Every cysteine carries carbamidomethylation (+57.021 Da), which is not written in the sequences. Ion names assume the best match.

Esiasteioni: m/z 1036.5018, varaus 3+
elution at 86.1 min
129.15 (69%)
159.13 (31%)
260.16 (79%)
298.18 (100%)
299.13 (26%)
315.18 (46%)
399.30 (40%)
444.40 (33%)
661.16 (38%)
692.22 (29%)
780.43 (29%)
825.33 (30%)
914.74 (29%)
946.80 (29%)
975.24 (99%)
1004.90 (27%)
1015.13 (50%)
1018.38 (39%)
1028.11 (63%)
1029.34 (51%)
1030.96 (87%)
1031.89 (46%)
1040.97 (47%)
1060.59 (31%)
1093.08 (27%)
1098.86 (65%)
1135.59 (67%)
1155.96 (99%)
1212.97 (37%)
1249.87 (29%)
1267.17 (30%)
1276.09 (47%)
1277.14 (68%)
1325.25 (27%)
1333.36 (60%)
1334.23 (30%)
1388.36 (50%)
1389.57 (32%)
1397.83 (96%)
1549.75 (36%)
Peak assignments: b2-17 (298.18), y2 (260.16), y1-18 (129.15), y10 (1135.59), y23^2+ (1276.09), b2 (315.18), y14 (1549.75), Imm-W (159.13), y15^2+ (825.33)
Interpretation: WKEIELDDGMIEVDDAIDANGKQFDLK (fairly confident, 90%)
Mods: none | Elemental formula: C136H211N33O48S | Theoretical neutral mass: 3106.4805 Da | Error: +1.0 ppm | Share of listed intensity explained: 26% | Residues whose order the peaks leave open: W1-K2, E3-I4, E5-E12, D14-I17, D18-D25, L26-K27

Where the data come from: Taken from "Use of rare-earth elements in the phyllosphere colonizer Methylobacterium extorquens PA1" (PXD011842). Source species: Methylorubrum extorquens PA1. Recorded for this sample: strain: PA1; material: bacterial cells; setting: in planta (Arabidopsis thaliana phyllosphere). Digestion of the proteins employed trypsin. Data were collected with HCD fragmentation on Orbitrap Fusion. Fragment masses are of low resolution, good to about 0.5 m/z.